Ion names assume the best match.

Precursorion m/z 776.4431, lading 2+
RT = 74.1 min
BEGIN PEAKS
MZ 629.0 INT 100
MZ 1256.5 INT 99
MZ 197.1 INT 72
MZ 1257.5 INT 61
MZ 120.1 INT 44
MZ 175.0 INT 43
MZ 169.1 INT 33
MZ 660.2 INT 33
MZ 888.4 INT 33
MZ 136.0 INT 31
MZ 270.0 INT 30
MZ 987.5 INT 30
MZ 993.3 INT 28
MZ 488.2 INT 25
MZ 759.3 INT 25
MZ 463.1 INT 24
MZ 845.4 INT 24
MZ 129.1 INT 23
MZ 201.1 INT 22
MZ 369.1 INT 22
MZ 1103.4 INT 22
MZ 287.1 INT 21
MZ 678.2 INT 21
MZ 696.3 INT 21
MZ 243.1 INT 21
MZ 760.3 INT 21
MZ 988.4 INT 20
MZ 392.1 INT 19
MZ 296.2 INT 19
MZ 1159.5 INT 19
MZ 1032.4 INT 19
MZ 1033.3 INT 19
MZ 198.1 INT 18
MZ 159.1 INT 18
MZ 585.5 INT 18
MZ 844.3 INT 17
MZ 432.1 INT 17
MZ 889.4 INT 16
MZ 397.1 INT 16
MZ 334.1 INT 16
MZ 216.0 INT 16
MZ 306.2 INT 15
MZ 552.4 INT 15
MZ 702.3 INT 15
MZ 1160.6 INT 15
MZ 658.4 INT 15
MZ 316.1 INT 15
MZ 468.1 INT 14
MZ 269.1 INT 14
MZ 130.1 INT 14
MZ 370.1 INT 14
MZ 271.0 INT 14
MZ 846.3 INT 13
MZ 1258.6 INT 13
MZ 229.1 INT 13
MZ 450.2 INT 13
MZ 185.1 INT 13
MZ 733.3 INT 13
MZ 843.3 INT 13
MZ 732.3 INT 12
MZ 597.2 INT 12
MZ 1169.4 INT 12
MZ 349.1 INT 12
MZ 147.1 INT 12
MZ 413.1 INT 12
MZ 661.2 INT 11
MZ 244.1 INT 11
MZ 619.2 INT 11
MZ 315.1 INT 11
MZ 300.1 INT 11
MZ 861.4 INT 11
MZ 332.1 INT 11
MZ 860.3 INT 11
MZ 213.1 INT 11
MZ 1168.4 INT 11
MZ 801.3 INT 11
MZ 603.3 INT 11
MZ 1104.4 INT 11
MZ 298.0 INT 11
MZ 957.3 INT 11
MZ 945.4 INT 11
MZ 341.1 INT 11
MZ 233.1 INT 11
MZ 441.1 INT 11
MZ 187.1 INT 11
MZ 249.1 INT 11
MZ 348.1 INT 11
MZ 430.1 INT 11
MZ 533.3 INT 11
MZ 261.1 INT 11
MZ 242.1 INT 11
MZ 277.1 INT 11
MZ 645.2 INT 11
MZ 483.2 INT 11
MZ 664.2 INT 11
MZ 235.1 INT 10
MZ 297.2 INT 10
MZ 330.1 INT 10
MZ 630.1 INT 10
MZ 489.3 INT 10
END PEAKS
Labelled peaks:
169.1: a2
175.0: y1
197.1: b2
296.2: b3
488.2: y4
489.3: y4 isotope
603.3: y5
629.0: y11^2
664.2: b6
702.3: y6
733.3: b7-H2O
801.3: y7
888.4: y8
889.4: y8 isotope
987.5: y9
988.4: y9 isotope
1159.5: y10 or b11-H2O
1256.5: y11
1257.5: y11 isotope
Best match: VPVPD(+57.02)VSVVDLTVR, likely
Precursor neutral mass: 1550.872 Da

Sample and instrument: Organism: Exaiptasia diaphana. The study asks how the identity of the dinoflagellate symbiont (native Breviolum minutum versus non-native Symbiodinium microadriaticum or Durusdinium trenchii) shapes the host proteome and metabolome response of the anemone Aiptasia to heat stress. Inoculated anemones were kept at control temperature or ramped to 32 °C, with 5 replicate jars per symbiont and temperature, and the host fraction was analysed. Conditions of this sample: material: host tissue fraction (symbionts removed). Proteins were proteolysed with trypsin. The measurements used Orbitrap Fusion Lumos as the mass spectrometer and HCD for fragmentation. MS2 resolution: low (0.5 m/z tolerance).